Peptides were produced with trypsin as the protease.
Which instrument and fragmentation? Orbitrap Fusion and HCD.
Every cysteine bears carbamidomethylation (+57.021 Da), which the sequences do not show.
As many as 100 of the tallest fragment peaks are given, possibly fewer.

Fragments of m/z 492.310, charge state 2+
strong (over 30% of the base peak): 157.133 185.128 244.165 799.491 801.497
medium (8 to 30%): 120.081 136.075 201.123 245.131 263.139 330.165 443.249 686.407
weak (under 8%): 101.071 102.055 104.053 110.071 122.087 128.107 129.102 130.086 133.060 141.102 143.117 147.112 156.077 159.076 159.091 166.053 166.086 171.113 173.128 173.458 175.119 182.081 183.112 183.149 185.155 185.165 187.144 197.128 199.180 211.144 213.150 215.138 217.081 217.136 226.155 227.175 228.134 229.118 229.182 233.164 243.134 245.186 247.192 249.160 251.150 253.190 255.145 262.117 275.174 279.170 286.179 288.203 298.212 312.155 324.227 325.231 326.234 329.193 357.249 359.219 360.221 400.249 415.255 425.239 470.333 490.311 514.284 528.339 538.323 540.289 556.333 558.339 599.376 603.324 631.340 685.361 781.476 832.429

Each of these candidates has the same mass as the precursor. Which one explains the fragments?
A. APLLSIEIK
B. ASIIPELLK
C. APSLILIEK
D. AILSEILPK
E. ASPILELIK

The answer is D. Count the b and y ions that match: 1 for A, 3 for B, 1 for C, 11 for D and 2 for E.

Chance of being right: 0.99
Annotation:
- 102.055: imm E
- 129.102: y1-H2O
- 130.086: y1-NH3
- 147.112: y1
- 157.133: a2
- 173.128: internal-LS-CO
- 183.112: internal-LS-H2O
- 183.149: internal-LP-CO
- 185.128: b2
- 199.180: internal-IL-CO
- 201.123: internal-LS
- 211.144: internal-LP
- 215.138: internal-EI-CO
- 217.081: internal-SE
- 226.155: y2-H2O
- 227.175: internal-IL
- 243.134: internal-EI
- 244.165: y2
- 298.212: b3
- 312.155: internal-LSE-H2O
- 324.227: internal-ILP
- 330.165: internal-LSE
- 357.249: y3
- 400.249: y7^2
- 443.249: internal-ILSE
- 470.333: y4
- 514.284: b5
- 599.376: y5
- 686.407: y6
- 781.476: y7-H2O
- 799.491: y7